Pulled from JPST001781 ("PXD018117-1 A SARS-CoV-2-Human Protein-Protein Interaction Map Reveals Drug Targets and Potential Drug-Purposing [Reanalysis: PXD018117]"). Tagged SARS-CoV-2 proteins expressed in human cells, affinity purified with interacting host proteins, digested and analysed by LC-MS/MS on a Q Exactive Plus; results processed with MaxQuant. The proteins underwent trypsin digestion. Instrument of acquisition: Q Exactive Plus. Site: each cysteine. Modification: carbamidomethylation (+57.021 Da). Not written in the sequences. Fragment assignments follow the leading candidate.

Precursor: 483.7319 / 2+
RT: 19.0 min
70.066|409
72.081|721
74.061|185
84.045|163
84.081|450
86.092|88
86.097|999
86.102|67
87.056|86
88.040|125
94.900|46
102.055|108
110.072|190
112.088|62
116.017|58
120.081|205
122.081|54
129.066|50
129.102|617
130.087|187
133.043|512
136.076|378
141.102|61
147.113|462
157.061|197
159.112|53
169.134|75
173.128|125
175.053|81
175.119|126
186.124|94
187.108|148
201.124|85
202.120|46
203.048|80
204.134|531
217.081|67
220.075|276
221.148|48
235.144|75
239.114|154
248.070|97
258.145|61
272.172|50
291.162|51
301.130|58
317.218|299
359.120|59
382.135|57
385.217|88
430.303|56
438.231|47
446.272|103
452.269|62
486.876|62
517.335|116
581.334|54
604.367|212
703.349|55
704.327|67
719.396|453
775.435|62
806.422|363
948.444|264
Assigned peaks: {"y1 +K": 147.113, "y2 +G": 204.134, "y3 +L": 317.218, "y4 +L": 430.303, "y5 +S": 517.335, "y6 +S": 604.367, "y7 +D": 719.396, "y8 +S": 806.422, "b2 +CS": 248.070, "y1-H2O": 129.102, "y1-NH3": 130.087, "y2-H2O": 186.124, "y2-NH3": 187.108, "a1": 133.043, "a2": 220.075, "int. SL-CO": 173.128, "int. SL": 201.124, "immonium K-NH3": 84.081, "immonium L/I": 86.097, "immonium D": 88.040}
Call: CSDSSLLGK [99%]
Calculated monoisotopic mass: 965.4488 Da; Error: +0.5 ppm; Bonds covered: 8 of 8; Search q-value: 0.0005; Neutral mass: 965.449 Da; Order not shown by the fragments: none